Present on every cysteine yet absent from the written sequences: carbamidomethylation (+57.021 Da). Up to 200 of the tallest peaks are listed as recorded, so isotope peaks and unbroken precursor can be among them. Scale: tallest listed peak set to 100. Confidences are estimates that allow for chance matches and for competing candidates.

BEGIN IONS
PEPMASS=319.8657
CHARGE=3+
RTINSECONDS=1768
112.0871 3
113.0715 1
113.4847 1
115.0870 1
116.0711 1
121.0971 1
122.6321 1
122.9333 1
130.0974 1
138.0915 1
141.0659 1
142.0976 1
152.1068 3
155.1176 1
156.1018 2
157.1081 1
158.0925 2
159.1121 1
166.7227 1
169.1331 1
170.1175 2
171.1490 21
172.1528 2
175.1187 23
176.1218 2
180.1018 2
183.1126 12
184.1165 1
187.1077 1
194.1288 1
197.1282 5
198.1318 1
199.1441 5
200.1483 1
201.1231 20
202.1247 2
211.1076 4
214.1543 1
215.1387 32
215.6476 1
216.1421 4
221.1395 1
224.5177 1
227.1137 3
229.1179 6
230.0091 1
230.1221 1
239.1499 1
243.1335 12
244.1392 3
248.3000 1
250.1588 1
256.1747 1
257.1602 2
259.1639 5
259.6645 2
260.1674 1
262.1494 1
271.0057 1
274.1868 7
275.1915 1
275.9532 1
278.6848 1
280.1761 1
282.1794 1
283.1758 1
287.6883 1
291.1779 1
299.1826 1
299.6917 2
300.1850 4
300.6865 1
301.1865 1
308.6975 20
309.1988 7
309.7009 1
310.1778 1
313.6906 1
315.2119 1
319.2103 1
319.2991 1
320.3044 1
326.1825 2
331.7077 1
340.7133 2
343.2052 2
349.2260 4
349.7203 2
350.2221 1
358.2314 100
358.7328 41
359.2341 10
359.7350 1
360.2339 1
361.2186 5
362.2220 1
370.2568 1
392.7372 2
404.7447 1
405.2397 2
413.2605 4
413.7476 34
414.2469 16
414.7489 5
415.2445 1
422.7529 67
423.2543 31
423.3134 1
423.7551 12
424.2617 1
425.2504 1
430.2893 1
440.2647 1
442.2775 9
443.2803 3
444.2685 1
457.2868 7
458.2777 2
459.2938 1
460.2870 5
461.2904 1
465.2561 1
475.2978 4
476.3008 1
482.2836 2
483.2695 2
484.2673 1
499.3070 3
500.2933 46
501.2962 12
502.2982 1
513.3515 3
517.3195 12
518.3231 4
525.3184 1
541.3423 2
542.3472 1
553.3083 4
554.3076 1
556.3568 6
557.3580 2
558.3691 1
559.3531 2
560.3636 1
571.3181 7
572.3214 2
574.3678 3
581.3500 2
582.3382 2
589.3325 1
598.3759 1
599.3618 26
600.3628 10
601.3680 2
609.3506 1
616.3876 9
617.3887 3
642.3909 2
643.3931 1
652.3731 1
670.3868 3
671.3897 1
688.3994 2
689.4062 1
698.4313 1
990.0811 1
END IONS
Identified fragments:
175.1187 y1 +R
274.1868 y2 +V
430.2893 y3 +R
215.6476 y3++
517.3195 y4 +S
259.1639 y4++
616.3876 y5 +V
308.6975 y5++
358.2314 y6++ +V
422.7529 y7++ +E
243.1335 b2 +LE
157.1081 y1-H2O
158.0925 y1-NH3
256.1747 y2-H2O
257.1602 y2-NH3
413.2605 y3-NH3
499.3070 y4-H2O
500.2933 y4-NH3
250.1588 y4-H2O++
598.3759 y5-H2O
599.3618 y5-NH3
299.6917 y5-H2O++
300.1850 y5-NH3++
698.4313 y6-NH3
349.2260 y6-H2O++
349.7203 y6-NH3++
413.7476 y7-H2O++
215.1387 a2
159.1121 internal-VS-CO
171.1490 internal-VV-CO
187.1077 internal-VS
199.1441 internal-VV
201.1231 internal-EV-CO
211.1076 internal-EV-H2O
229.1179 internal-EV
244.1392 internal-SR
343.2052 internal-VSR
442.2775 internal-VVSR
112.0871 imm R-NH3
172.1528 internal-VV-CO M+1
176.1218 y1 M+1
200.1483 internal-VV M+1
202.1247 internal-EV-CO M+1
216.1421 a2 M+1
230.1221 internal-EV M+1
259.6645 y4++ M+1
260.1674 y4++ M+2
275.1915 y2 M+1
300.6865 y5-NH3++ M+1
301.1865 y5-NH3++ M+2
309.1988 y5++ M+1
309.7009 y5++ M+2
350.2221 y6-NH3++ M+1
358.7328 y6++ M+1
359.2341 y6++ M+2
359.7350 y6++ M+3
414.2469 y7-H2O++ M+1
414.7489 y7-H2O++ M+2
423.2543 y7++ M+1
423.7551 y7++ M+2
443.2803 internal-VVSR M+1
501.2962 y4-NH3 M+1
502.2982 y4-NH3 M+2
518.3231 y4 M+1
600.3628 y5-NH3 M+1
601.3680 y5-NH3 M+2
617.3887 y5 M+1
Matches: {"LEVVSRVR": 0.99}
Theoretical neutral mass: 956.5767 Da; From protein: 4-hydroxy-2-oxoglutarate aldolase, mitochondrial (HOGA1, Q86XE5); Location: 90-97; Species: Homo sapiens; Order not fixed by the main ion series: none

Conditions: The sample is from Homo sapiens. The protease used was trypsin. The spectra were recorded with HCD fragmentation.